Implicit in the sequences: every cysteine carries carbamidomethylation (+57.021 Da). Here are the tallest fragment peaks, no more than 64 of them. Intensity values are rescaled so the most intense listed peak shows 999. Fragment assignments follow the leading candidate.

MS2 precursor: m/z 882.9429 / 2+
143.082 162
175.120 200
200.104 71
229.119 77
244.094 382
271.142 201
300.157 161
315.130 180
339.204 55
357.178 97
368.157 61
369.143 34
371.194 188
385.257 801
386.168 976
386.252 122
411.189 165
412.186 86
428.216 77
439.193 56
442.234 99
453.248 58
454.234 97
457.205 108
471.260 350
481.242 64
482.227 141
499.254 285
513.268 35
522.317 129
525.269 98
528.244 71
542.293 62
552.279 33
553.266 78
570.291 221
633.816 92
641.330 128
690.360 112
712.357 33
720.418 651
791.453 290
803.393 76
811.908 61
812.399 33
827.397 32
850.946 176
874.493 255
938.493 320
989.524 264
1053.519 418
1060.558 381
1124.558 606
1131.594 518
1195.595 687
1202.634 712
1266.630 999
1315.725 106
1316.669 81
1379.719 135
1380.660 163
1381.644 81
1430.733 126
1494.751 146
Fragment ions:
m/z 143.082: b2
m/z 175.120: y1
m/z 200.104: internal AQ
m/z 229.119: internal DI
m/z 244.094: internal QD
m/z 271.142: b3
m/z 300.157: internal DIA
m/z 315.130: internal AQD
m/z 357.178: internal QDI
m/z 368.157: b4-H2O
m/z 369.143: b4-NH3
m/z 371.194: internal DIAA
m/z 385.257: y3
m/z 386.168: b4
m/z 428.216: internal AQDI
m/z 471.260: a5
m/z 481.242: b5-H2O
m/z 482.227: b5-NH3
m/z 499.254: b5
m/z 522.317: y4
m/z 542.293: a6
m/z 552.279: b6-H2O
m/z 553.266: b6-NH3
m/z 570.291: b6
m/z 633.816: y12++
m/z 641.330: b7
m/z 690.360: y13++
m/z 720.418: y6
m/z 791.453: y7
m/z 803.393: y15-NH3++
m/z 811.908: y15++
m/z 827.397: b9
m/z 850.946: prec-CH4SO++
m/z 874.493: y8-CH4SO
m/z 938.493: y8
m/z 989.524: y9-CH4SO
m/z 1053.519: y9
m/z 1060.558: y10-CH4SO
m/z 1124.558: y10
m/z 1131.594: y11-CH4SO
m/z 1195.595: y11
m/z 1202.634: y12-CH4SO
m/z 1266.630: y12
m/z 1315.725: y13-CH4SO
m/z 1379.719: y13
m/z 1494.751: y14
Top hit: AAQDIAAADM[Oxidation]APTHPIR
Confidence: secure
Calculated monoisotopic mass: 1763.8625 Da
Matched intensity: 89%
Cleavages seen: 13 of 16
From protein: 14-3-3-like protein G-BOX factor 14 lambda (GRF6, P48349)
Neutral mass: 1763.871 Da

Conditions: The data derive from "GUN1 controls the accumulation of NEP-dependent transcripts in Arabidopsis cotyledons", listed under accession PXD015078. The sample was sourced from Arabidopsis thaliana. Conditions of this sample: strain: Col-0; genotype: wild type; material: seedlings (cotyledons); treatment: none (no lincomycin); time: 6 days after sowing; extract: soluble protein fraction. Digestion: trypsin. Mass spectrometer used: Q Exactive.